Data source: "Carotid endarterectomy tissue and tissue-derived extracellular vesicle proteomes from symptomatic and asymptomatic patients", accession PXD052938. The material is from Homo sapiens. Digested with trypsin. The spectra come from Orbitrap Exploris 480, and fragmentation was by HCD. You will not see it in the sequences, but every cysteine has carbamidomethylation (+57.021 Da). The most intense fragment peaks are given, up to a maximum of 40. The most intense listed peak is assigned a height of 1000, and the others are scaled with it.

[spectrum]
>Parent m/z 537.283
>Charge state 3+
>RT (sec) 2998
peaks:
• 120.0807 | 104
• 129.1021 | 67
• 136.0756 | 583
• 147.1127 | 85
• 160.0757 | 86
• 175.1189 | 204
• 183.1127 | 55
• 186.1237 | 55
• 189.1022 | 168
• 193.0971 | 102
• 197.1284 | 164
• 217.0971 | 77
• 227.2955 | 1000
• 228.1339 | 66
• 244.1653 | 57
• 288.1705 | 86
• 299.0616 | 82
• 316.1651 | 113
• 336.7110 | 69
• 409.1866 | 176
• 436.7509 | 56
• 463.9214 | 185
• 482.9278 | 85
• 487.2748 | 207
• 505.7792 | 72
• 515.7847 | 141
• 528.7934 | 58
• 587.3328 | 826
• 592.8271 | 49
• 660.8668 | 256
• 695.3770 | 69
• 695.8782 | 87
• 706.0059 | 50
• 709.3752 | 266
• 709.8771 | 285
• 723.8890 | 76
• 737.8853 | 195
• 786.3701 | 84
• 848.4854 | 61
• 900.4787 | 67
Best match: GYS[-18.0106]FVTTAEREIVR, 0.90
Formula: C72H112N20O22; Intensity explained: 44%; Bond coverage: 7 of 13; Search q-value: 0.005; Neutral mass: 1608.827 Da
Assignments: {"y1": 175.1189, "y5²⁺": 336.7110, "y7²⁺": 436.7509, "y8²⁺": 487.2748, "y10²⁺": 587.3328, "y11²⁺": 660.8668, "y12²⁺": 695.3770, "y12³⁺": 463.9214, "y9-H2O²⁺": 528.7934, "a2": 193.0971, "int(S[-18.0106]FV)": 316.1651, "imm(F)": 120.0807, "imm(Y)": 136.0756, "y12²⁺ iso1": 695.8782}